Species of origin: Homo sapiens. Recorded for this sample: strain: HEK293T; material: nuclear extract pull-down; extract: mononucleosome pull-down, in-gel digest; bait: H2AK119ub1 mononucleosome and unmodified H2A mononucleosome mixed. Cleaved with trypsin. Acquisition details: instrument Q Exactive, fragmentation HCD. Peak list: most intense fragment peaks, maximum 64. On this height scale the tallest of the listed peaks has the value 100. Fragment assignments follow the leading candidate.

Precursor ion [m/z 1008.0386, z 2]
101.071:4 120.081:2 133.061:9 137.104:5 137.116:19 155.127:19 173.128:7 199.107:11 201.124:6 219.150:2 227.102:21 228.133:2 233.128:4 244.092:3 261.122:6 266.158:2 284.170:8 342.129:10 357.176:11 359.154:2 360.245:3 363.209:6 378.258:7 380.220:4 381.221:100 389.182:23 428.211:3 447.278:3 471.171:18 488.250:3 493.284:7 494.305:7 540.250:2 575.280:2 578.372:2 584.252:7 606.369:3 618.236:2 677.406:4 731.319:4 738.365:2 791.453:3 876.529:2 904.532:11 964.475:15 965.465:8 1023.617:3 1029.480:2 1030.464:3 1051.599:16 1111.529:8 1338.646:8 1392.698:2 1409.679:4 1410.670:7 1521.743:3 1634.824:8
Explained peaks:
- 381.221: y_3
- 227.102: internal-PE
- 155.127: y_1
- 137.116: y_1-H2O
- 471.171: internal-PEDE
- 1051.599: b_10
- 964.475: y_8
- 904.532: b_9
- 357.176: internal-LQD
- 199.107: internal-PE-CO
- 342.129: internal-PED
- 1338.646: y_12
- 1634.824: b_15
- 1111.529: y_9
- 284.170: y_2
- 584.252: internal-PEDEI
- 493.284: b_4
- 378.258: b_3
- 494.305: y_4
- 363.209: y_3-H2O
- 677.406: b_6
- 1409.679: y_13
- 101.071: immonium Q
- 606.369: b_5
- 1521.743: b_14
- 360.245: b_3-H2O
- 791.453: b_8
- 428.211: internal-QDLA
- 244.092: internal-QD
- 228.133: internal-GGI
- 578.372: a_5
- 1392.698: b_13
- 738.365: y_6
- 266.158: y_2-H2O
- 120.081: immonium F
Leading candidate: K(+8)LQDLAGGIFPEDEIPEK(+8)
Estimated confidence: 99%
Other possibilities: -
Mods: a heavy SILAC label on K1 and a heavy SILAC label on K18
Cleavages seen: 13 of 17
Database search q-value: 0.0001
Protein: Ribosomal RNA processing protein 1 homolog A (RRP1, P56182)
Location: 330-347
Precursor neutral mass: 2014.063 Da